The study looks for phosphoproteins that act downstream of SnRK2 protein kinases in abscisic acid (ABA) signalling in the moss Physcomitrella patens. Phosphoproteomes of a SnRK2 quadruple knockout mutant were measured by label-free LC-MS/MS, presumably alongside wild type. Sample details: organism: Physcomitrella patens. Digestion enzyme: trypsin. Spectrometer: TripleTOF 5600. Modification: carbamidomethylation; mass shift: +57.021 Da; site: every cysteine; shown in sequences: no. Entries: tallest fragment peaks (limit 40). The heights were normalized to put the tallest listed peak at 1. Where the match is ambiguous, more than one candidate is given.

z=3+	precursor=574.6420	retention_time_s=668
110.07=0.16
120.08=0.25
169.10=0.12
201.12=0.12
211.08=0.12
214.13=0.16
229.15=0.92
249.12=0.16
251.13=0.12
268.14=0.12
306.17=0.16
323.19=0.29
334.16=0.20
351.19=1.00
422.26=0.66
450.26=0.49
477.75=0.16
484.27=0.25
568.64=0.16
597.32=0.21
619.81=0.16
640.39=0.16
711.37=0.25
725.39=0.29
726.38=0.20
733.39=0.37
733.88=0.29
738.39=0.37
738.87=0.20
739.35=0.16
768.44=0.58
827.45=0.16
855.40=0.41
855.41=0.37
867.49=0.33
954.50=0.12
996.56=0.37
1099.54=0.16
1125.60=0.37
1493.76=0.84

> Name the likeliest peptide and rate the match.
RGHVFEEVQRPGTPL
Confidence: confident

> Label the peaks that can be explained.
- b3, 351.19
- b13, 1493.76
- a4, 422.26
- y7, 768.44
- b4, 450.26
- b13-H2O++, 738.39
- y10, 1125.60
- y9, 996.56
- b7, 855.41
- y8, 867.49
- a3, 323.19
- y5, 484.27
- b5, 597.32
- b3-NH3, 334.16
- b6, 726.38
- b13-NH3++, 738.87
- immonium H, 110.07
- b2, 214.13
- p-H2O+++, 568.64
- b10++, 619.81
- b8, 954.50

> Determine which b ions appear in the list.
b2, b3, b4, b5, b6, b7, b8, b10 and b13.

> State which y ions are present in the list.
y5, y7, y8, y9 and y10.